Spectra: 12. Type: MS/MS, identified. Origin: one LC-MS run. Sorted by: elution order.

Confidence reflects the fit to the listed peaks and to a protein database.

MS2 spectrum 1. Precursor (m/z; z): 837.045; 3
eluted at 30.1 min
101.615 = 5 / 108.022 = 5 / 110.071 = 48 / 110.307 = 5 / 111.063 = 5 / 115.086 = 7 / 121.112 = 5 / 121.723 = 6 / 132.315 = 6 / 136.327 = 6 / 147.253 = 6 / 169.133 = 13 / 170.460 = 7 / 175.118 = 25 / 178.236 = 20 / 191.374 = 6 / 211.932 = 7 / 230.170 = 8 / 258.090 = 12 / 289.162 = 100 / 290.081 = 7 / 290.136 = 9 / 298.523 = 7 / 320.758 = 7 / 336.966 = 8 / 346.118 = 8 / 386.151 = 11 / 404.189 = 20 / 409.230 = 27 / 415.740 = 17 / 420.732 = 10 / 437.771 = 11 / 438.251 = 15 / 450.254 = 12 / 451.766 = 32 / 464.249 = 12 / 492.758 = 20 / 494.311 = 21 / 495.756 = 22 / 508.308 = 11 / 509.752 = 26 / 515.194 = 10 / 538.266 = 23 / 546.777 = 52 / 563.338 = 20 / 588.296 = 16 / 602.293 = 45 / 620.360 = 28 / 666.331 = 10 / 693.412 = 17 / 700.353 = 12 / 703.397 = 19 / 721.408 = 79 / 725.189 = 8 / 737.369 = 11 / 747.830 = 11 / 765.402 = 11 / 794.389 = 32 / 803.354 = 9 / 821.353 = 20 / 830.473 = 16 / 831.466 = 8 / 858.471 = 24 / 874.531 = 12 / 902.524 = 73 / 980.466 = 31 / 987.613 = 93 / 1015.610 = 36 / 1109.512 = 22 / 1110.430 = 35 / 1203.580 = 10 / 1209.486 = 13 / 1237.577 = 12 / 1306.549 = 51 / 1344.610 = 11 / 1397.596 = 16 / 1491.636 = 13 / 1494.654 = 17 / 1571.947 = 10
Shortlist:
1. (tmt)-GYIGTHC(cam)GQPVC(cam)ESGC(cam)LN(deam)GGR [secure, 99%]
Assignments: [(175.118, "y1 +R"), (289.162, "y3 +GG"), (404.189, "y4 +N(deam)"), (821.353, "y8"), (1110.430, "y10 +C(cam)E"), (1306.549, "y12 +PV"), (1491.636, "y14 +GQ"), (450.254, "b2 +(tmt)-GY"), (563.338, "b3 +I"), (620.360, "b4 +G"), (721.408, "b5 +T"), (858.471, "b6 +H"), (509.752, "b7²⁺ +C(cam)"), (538.266, "b8²⁺ +G"), (1203.580, "b9 +Q"), (602.293, "b9²⁺"), (700.353, "b11²⁺ +PV"), (803.354, "y8-H2O"), (703.397, "b5-H2O"), (420.732, "b6-H2O²⁺"), (693.412, "a5"), (830.473, "a6"), (290.081, "int. C(cam)E"), (346.118, "int. C(cam)GQ"), (110.071, "immonium H"), (230.170, "tag ion")]

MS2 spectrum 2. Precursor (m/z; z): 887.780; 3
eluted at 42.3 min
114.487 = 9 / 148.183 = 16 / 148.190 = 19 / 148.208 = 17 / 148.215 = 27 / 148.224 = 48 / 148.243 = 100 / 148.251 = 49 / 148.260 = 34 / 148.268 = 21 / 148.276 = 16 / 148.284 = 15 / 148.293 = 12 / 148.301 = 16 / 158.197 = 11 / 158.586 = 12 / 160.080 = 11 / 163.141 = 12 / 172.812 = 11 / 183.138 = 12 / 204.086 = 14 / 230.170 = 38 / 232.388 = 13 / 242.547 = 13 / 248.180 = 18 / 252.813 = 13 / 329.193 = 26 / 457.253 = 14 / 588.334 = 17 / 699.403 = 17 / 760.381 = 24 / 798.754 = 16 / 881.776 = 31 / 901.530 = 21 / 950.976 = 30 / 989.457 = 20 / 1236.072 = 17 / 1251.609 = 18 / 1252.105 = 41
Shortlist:
1. (tmt)-ATWGDGGDNC(cam)PSNVVSK(tmt)QPGR with an M+1 precursor [probable, 90%]
Assignments: [(329.193, "y3 +PGR"), (457.253, "y4 +Q"), (901.530, "y6 +SK(tmt)"), (699.403, "y11²⁺"), (950.976, "y16²⁺"), (588.334, "b3 +(tmt)-ATW"), (760.381, "b5 +GD"), (989.457, "b8 +GGD"), (881.776, "p-NH3³⁺"), (230.170, "tag ion")]

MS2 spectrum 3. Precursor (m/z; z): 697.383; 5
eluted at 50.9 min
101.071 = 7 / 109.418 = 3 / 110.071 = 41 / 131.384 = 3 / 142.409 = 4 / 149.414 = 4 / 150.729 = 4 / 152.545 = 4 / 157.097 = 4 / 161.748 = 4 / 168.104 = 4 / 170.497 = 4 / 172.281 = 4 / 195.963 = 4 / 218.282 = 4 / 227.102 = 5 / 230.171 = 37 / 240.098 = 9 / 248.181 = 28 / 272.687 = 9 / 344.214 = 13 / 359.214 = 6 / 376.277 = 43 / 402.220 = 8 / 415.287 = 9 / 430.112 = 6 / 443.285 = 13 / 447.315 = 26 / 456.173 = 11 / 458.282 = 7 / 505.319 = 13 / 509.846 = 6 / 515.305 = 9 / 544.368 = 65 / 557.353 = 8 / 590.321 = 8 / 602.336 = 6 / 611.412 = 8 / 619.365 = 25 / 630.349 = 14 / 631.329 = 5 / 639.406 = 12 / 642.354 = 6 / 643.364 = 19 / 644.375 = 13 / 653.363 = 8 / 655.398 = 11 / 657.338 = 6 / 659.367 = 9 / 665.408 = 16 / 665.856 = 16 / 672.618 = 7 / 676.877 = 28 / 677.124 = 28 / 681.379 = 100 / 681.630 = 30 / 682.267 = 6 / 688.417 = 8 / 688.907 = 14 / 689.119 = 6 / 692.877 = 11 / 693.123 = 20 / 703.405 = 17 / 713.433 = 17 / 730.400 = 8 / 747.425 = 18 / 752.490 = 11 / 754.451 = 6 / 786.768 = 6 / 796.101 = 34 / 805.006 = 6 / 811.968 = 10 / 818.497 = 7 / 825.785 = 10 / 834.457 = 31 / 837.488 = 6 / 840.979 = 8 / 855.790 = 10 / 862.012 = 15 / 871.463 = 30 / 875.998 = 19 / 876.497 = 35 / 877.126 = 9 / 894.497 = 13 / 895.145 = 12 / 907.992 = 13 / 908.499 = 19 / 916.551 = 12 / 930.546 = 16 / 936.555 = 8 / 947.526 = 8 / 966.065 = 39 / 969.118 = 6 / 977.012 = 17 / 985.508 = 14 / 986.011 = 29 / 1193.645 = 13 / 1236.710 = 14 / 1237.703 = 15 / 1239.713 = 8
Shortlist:
1. (tmt)-GDIQPSAAVK(tmt)PLSHAPGN(deam)GEPEAQQPAK(tmt) [probable, 90%]
Assignments: [(376.277, "y1 +K(tmt)"), (447.315, "y2 +A"), (544.368, "y3 +P"), (272.687, "y3²⁺"), (947.526, "y24³⁺"), (402.220, "b2 +(tmt)-GD"), (515.305, "b3 +I"), (643.364, "b4 +Q"), (713.433, "b10²⁺"), (818.497, "b12²⁺ +PL"), (862.012, "b13²⁺ +S"), (930.546, "b14²⁺ +H"), (966.065, "b15²⁺ +A"), (644.375, "b15³⁺"), (1193.645, "b20²⁺"), (796.101, "b20³⁺"), (871.463, "b22³⁺ +PE"), (895.145, "b23³⁺ +A"), (655.398, "y4-NH3"), (456.173, "int. PGN(deam)GE"), (101.071, "immonium Q"), (110.071, "immonium H"), (230.171, "tag ion")]

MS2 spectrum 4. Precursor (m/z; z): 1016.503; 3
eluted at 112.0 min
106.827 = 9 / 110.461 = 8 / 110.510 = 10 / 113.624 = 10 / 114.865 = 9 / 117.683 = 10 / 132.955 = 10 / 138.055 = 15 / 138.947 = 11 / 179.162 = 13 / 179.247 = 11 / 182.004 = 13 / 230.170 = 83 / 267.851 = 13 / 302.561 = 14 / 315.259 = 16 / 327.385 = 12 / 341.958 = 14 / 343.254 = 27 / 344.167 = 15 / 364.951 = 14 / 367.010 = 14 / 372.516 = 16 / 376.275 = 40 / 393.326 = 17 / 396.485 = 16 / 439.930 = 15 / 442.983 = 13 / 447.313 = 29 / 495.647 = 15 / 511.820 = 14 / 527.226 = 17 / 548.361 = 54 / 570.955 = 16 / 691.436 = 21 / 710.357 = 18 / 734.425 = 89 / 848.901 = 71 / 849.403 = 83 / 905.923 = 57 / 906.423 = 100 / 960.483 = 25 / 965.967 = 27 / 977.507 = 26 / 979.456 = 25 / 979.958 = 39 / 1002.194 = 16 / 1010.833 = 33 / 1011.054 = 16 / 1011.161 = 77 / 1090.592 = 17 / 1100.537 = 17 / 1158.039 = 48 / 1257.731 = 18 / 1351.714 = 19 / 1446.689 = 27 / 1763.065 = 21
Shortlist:
1. (tmt)-ISFRPGNQEC(cam)YDNFLQN(deam)GETAK(tmt) [probable, 90%]
Assignments: [(376.275, "y1 +K(tmt)"), (447.313, "y2 +A"), (548.361, "y3 +T"), (734.425, "y5 +GE"), (977.507, "y7 +QN(deam)"), (1090.592, "y8 +L"), (1351.714, "y10 +NF"), (343.254, "b1 +(tmt)-I"), (848.901, "b12²⁺"), (905.923, "b13²⁺ +N"), (979.456, "b14²⁺ +F"), (960.483, "y7-NH3"), (315.259, "a1"), (1010.833, "p-NH3³⁺"), (230.170, "tag ion"), (849.403, "b12²⁺ iso1"), (906.423, "b13²⁺ iso1"), (979.958, "b14²⁺ iso1"), (1011.161, "p-NH3³⁺ iso1")]

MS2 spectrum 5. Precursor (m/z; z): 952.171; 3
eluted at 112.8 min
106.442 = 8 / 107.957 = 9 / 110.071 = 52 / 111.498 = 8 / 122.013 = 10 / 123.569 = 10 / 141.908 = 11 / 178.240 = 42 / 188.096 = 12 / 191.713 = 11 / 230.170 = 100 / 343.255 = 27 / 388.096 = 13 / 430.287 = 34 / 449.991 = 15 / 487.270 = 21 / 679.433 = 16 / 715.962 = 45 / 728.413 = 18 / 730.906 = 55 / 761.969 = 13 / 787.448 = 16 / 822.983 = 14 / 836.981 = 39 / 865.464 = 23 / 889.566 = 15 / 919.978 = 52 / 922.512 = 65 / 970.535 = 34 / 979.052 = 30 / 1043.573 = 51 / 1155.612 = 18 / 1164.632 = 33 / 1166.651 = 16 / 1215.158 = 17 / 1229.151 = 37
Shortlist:
1. (tmt)-LSPGTSDTK(tmt)DLVGNIEQNEHAGI with an M+1 precursor [probable, 90%]
Assignments: [(343.255, "b1 +(tmt)-L"), (430.287, "b2 +S"), (730.906, "b10²⁺"), (787.448, "b11²⁺ +L"), (836.981, "b12²⁺ +V"), (922.512, "b14²⁺ +GN"), (979.052, "b15²⁺ +I"), (1043.573, "b16²⁺ +E"), (1164.632, "b18²⁺ +QN"), (1229.151, "b19²⁺ +E"), (970.535, "b15-NH3²⁺"), (1155.612, "b18-H2O²⁺"), (110.071, "immonium H"), (230.170, "tag ion")]

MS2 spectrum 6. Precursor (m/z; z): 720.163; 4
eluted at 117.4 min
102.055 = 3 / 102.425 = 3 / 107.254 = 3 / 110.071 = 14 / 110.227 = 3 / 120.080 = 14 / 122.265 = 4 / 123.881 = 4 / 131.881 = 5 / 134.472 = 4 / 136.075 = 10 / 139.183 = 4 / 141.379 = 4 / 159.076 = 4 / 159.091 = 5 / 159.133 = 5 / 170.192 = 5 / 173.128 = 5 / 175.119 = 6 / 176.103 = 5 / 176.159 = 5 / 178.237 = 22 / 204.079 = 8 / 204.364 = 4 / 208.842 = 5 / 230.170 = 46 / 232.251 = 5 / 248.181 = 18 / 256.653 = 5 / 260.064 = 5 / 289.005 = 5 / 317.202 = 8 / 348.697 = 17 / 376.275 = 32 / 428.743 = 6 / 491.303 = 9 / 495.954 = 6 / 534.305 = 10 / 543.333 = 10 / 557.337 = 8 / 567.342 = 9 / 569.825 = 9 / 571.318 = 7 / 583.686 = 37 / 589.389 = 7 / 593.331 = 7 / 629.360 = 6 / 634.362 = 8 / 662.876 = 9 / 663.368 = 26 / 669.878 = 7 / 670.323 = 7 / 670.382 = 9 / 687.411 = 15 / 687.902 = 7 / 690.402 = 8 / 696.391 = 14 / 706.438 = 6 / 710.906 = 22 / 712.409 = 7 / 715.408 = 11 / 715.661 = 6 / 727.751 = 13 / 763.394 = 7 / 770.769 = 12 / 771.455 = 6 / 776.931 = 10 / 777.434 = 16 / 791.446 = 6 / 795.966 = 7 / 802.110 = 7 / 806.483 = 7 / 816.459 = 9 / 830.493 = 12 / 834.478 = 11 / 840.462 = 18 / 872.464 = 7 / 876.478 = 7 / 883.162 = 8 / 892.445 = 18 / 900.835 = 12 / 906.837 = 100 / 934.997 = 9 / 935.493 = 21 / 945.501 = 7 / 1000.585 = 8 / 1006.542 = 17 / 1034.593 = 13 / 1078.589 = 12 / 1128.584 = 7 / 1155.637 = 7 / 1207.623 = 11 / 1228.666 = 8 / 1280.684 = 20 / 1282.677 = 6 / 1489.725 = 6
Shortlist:
1. (tmt)-SLHELFGDK(tmt)LC(cam)TVASLRDK(tmt) with an M+1 precursor [secure, 99%]
Assignments: [(376.275, "y1 +K(tmt)"), (491.303, "y2 +D"), (583.686, "y11³⁺"), (1034.593, "y14²⁺ +FGD"), (727.751, "y15³⁺ +L"), (1155.637, "y16²⁺ +E"), (770.769, "y16³⁺"), (816.459, "y17³⁺ +H"), (317.202, "b1 +(tmt)-S"), (567.342, "b3 +LH"), (696.391, "b4 +E"), (348.697, "b4²⁺"), (1128.584, "b8"), (495.954, "b9³⁺ +K(tmt)"), (830.493, "y5-NH3"), (1000.585, "y7-NH3"), (1006.542, "b14-H2O²⁺"), (715.408, "p-H2O⁴⁺"), (715.661, "p-NH3⁴⁺"), (102.055, "immonium E"), (110.071, "immonium H"), (120.080, "immonium F"), (230.170, "tag ion")]

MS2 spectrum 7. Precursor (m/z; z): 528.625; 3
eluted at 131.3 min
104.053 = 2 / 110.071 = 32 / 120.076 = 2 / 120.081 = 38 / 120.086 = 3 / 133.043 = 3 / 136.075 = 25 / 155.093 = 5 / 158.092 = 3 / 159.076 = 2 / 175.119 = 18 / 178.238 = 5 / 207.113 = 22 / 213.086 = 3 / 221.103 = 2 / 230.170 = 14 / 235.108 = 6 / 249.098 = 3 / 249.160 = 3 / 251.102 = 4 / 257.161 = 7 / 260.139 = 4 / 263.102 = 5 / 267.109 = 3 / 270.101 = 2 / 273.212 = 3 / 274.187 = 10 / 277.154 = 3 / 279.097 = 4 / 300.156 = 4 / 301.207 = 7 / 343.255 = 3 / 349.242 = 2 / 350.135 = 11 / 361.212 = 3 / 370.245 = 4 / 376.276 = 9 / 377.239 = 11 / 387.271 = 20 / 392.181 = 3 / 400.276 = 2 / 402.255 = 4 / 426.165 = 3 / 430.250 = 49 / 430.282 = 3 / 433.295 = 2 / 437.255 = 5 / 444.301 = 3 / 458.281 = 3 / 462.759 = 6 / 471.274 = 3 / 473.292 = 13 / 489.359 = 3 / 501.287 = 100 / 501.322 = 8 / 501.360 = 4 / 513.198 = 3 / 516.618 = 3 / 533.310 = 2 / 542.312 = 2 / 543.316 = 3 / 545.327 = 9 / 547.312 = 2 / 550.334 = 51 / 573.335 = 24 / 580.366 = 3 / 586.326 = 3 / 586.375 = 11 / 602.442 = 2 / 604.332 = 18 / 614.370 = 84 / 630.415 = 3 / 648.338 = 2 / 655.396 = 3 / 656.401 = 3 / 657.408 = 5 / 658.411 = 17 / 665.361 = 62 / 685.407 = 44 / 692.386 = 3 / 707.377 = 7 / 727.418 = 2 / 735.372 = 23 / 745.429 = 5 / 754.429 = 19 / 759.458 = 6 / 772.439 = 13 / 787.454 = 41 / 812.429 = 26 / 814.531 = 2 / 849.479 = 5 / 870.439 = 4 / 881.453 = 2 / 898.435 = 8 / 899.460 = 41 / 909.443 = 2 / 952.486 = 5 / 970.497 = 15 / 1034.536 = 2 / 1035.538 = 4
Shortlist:
1. (tmt)-AEALASFDYIVR [secure, 99%]
Assignments: [(175.119, "y1 +R"), (274.187, "y2 +V"), (387.271, "y3 +I"), (550.334, "y4 +Y"), (665.361, "y5 +D"), (812.429, "y6 +F"), (899.460, "y7 +S"), (970.497, "y8 +A"), (301.207, "b1 +(tmt)-A"), (430.250, "b2 +E"), (501.287, "b3 +A"), (614.370, "b4 +L"), (685.407, "b5 +A"), (772.439, "b6 +S"), (1034.536, "b8 +FD"), (158.092, "y1-NH3"), (257.161, "y2-NH3"), (370.245, "y3-NH3"), (533.310, "y4-NH3"), (648.338, "y5-NH3"), (881.453, "y7-H2O"), (952.486, "y8-H2O"), (754.429, "b6-H2O"), (273.212, "a1"), (402.255, "a2"), (473.292, "a3"), (586.375, "a4"), (657.408, "a5"), (159.076, "int. AS"), (207.113, "int. SF-CO"), (235.108, "int. SF"), (249.160, "int. YI-CO"), (251.102, "int. DY-CO"), (263.102, "int. FD"), (277.154, "int. YI"), (279.097, "int. DY"), (350.135, "int. SFD"), (392.181, "int. DYI"), (426.165, "int. FDY"), (513.198, "int. SFDY"), (120.081, "immonium F"), (136.075, "immonium Y"), (230.170, "tag ion")]

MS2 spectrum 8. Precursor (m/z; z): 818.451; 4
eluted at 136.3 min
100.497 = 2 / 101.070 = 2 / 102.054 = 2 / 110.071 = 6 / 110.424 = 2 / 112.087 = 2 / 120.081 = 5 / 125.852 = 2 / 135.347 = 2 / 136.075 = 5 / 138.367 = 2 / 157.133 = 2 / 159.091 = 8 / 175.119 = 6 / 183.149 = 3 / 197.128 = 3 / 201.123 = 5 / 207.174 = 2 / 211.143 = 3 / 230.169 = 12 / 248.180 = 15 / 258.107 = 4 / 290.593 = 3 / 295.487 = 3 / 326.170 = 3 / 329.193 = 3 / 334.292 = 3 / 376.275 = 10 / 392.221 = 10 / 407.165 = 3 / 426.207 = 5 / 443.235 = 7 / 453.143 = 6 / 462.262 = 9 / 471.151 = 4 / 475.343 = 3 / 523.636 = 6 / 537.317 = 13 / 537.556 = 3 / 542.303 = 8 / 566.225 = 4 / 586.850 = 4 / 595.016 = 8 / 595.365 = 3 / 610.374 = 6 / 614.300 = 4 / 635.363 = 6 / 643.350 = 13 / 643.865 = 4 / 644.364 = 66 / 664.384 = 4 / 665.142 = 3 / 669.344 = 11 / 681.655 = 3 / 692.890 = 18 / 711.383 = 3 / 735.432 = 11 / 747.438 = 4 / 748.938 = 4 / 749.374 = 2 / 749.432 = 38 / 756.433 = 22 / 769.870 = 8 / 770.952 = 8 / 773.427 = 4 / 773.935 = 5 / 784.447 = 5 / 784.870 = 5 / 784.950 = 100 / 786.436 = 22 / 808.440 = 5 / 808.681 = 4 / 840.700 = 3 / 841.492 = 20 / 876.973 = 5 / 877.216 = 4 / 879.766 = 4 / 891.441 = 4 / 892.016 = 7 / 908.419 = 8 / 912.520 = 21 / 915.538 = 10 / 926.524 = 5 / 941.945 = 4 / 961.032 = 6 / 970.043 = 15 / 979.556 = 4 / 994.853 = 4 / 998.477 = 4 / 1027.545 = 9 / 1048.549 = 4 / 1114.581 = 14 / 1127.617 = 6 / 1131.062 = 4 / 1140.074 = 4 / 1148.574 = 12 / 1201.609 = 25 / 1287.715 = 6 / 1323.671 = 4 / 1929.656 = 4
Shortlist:
1. (tmt)-KYRIPADVDPLAITSSLSSDGVLTVNGPR [probable, 95%]
Assignments: [(175.119, "y1 +R"), (329.193, "y3 +GP"), (443.235, "y4 +N"), (542.303, "y5 +V"), (643.350, "y6 +T"), (756.433, "y7 +L"), (912.520, "y9 +GV"), (1027.545, "y10 +D"), (1114.581, "y11 +S"), (1201.609, "y12 +S"), (537.317, "b7²⁺"), (586.850, "b8²⁺ +V"), (1287.715, "b9 +D"), (644.364, "b9²⁺"), (692.890, "b10²⁺ +P"), (462.262, "b10³⁺"), (749.432, "b11²⁺ +L"), (784.950, "b12²⁺ +A"), (523.636, "b12³⁺"), (841.492, "b13²⁺ +I"), (892.016, "b14²⁺ +T"), (595.016, "b14³⁺"), (426.207, "y4-NH3"), (1148.574, "y23-NH3²⁺"), (635.363, "b9-H2O²⁺"), (926.524, "b15-H2O²⁺"), (970.043, "b16-H2O²⁺"), (183.149, "int. IP-CO"), (201.123, "int. SL"), (211.143, "int. IP"), (326.170, "int. DPL"), (112.087, "immonium R-NH3"), (136.075, "immonium Y"), (230.169, "tag ion")]

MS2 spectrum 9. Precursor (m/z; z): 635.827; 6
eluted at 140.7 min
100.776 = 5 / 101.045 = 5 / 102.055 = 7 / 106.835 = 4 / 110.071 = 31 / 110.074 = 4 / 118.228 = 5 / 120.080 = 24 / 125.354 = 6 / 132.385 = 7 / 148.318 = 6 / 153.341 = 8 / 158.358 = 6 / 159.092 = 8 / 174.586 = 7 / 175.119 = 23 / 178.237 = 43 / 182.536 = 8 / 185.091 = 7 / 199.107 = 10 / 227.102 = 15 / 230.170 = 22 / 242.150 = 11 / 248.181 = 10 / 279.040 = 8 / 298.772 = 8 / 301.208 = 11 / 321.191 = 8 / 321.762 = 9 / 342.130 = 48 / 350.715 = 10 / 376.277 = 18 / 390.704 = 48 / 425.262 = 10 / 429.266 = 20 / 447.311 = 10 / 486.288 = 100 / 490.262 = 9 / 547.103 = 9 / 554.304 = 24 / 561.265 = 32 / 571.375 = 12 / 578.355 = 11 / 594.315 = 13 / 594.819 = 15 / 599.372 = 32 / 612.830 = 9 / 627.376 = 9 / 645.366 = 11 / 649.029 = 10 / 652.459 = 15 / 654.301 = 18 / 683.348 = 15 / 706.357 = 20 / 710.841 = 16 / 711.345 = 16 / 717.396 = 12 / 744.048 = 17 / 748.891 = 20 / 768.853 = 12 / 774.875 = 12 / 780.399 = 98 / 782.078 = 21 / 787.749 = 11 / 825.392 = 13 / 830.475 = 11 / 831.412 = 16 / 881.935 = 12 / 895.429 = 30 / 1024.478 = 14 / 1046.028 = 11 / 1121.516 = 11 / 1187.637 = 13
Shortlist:
1. (tmt)-AQGLTGAILGHVGDGNFHC(cam)LLLVDPEDPEELHR with an M+1 precursor [probable, 85%]
Assignments: [(175.119, "y1 +R"), (425.262, "y3 +LH"), (554.304, "y4 +E"), (683.348, "y5 +E"), (780.399, "y6 +P"), (390.704, "y6²⁺"), (895.429, "y7 +D"), (1024.478, "y8 +E"), (1121.516, "y9 +P"), (561.265, "y9²⁺"), (301.208, "b1 +(tmt)-A"), (429.266, "b2 +Q"), (486.288, "b3 +G"), (599.372, "b4 +L"), (787.749, "b21³⁺"), (571.375, "a4"), (199.107, "int. PE-CO"), (227.102, "int. PE"), (242.150, "int. GAI"), (342.130, "int. DPE"), (102.055, "immonium E"), (110.071, "immonium H"), (120.080, "immonium F"), (230.170, "tag ion")]

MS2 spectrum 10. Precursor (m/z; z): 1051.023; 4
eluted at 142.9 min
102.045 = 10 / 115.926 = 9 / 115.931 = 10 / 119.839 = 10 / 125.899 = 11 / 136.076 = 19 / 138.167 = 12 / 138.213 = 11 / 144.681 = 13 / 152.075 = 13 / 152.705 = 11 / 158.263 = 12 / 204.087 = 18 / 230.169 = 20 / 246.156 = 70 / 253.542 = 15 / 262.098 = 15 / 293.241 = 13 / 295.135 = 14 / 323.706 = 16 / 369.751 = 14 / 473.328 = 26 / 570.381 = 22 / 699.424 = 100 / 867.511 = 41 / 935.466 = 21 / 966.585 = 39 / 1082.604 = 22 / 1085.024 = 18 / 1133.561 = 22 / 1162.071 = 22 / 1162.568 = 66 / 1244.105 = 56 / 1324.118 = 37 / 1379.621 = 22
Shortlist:
1. (tmt)-LQVEPAVDTSGVQC(cam)YGPGIEGQGVFREATTEFSVDAR with an M+2 precursor [probable, 90%]
Assignments: [(246.156, "y2 +AR"), (935.466, "y17²⁺"), (1085.024, "y20²⁺ +GIE"), (1133.561, "y21²⁺ +P"), (1162.071, "y22²⁺ +G"), (570.381, "b3 +(tmt)-LQV"), (699.424, "b4 +E"), (867.511, "b6 +PA"), (966.585, "b7 +V"), (136.076, "immonium Y"), (230.169, "tag ion"), (1162.568, "y22²⁺ iso1")]

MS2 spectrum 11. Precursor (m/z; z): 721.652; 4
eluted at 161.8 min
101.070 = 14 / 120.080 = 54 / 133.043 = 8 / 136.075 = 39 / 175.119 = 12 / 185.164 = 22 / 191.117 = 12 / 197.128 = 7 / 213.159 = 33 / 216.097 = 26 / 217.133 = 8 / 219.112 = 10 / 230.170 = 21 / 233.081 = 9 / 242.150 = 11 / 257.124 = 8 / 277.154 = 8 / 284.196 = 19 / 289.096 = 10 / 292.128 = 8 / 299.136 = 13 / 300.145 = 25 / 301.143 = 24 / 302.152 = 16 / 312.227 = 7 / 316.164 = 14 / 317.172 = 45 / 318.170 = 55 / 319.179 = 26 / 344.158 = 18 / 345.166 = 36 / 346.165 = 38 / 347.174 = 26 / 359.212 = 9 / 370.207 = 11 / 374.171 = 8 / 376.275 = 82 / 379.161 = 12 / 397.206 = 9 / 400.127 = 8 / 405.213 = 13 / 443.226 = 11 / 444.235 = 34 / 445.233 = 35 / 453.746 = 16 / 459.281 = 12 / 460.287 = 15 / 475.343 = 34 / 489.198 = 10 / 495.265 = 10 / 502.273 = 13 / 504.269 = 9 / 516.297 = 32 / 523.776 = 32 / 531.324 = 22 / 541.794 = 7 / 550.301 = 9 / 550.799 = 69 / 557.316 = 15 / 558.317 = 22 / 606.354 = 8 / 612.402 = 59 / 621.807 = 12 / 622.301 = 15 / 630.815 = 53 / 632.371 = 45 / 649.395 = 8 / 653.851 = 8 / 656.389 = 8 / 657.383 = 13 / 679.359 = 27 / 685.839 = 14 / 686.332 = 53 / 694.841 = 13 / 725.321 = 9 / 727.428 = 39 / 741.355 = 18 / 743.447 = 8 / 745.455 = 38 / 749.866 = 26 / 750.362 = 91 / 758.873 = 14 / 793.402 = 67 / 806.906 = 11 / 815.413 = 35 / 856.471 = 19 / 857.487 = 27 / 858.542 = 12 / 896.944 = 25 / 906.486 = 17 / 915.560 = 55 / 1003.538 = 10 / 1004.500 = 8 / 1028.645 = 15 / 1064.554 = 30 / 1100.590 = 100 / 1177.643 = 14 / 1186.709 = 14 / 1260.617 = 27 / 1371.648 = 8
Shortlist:
1. (tmt)-SAAGYNLTGLFVGSEGTLGLITAATLR with an M+1 precursor [secure, 99%]
Assignments: [(175.119, "y1 +R"), (460.287, "y4 +ATL"), (531.324, "y5 +A"), (632.371, "y6 +T"), (745.455, "y7 +I"), (858.542, "y8 +L"), (915.560, "y9 +G"), (1028.645, "y10 +L"), (1186.709, "y12 +GT"), (516.297, "b4"), (679.359, "b5 +Y"), (793.402, "b6 +N"), (906.486, "b7 +L"), (1064.554, "b9 +TG"), (1177.643, "b10 +L"), (284.196, "int. LGL"), (292.128, "int. AGY"), (120.080, "immonium F"), (136.075, "immonium Y"), (230.170, "tag ion")]

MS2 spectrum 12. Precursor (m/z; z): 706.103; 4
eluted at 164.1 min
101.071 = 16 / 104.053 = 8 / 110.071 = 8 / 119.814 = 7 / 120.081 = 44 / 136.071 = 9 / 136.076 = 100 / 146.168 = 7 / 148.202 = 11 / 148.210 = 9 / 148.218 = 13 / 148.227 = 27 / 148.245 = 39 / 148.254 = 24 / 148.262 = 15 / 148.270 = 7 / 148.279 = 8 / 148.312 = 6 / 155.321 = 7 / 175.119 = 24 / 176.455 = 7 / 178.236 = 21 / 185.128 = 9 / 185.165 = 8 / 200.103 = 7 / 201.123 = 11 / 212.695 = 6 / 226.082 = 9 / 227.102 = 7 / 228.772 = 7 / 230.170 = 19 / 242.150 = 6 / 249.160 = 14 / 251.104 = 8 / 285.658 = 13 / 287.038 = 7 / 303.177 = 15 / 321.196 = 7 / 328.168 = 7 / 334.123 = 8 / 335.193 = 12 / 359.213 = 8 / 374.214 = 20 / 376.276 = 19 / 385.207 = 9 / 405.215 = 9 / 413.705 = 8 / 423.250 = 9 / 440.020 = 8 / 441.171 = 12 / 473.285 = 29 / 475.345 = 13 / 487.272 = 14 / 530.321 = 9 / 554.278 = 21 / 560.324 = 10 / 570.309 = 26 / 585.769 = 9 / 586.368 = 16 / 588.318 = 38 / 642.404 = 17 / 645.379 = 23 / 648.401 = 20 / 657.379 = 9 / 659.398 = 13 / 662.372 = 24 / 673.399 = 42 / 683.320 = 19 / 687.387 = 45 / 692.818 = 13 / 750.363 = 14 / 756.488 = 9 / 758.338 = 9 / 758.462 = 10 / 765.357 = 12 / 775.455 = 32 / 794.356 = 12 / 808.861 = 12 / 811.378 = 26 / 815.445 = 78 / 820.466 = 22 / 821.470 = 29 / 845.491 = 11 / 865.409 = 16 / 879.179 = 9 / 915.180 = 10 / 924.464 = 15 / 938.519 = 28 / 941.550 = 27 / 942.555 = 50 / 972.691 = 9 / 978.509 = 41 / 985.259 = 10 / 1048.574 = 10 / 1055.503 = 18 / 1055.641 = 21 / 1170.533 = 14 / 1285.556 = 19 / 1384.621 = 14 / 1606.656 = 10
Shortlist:
1. (tmt)-EQTVQYILTMVDDMLQENHQR with an M+1 precursor [secure, 99%]
Assignments: [(175.119, "y1 +R"), (303.177, "y2 +Q"), (554.278, "y4 +NH"), (683.320, "y5 +E"), (811.378, "y6 +Q"), (924.464, "y7 +L"), (1055.503, "y8 +M"), (1170.533, "y9 +D"), (585.769, "y9²⁺"), (1285.556, "y10 +D"), (1384.621, "y11 +V"), (692.818, "y11²⁺"), (758.338, "y12²⁺ +M"), (808.861, "y13²⁺ +T"), (865.409, "y14²⁺ +L"), (359.213, "b1 +(tmt)-E"), (487.272, "b2 +Q"), (588.318, "b3 +T"), (687.387, "b4 +V"), (815.445, "b5 +Q"), (978.509, "b6 +Y"), (794.356, "y6-NH3"), (570.309, "b3-H2O"), (560.324, "a3"), (405.215, "int. QYI"), (101.071, "immonium Q"), (104.053, "immonium M"), (110.071, "immonium H"), (136.076, "immonium Y"), (230.170, "tag ion")]

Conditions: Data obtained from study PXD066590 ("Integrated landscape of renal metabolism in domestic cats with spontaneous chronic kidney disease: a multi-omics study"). Species sampled: Felis catus. Sample conditions: material: kidney medulla. Digestion was done with trypsin. Analysis was carried out on Orbitrap Fusion Lumos.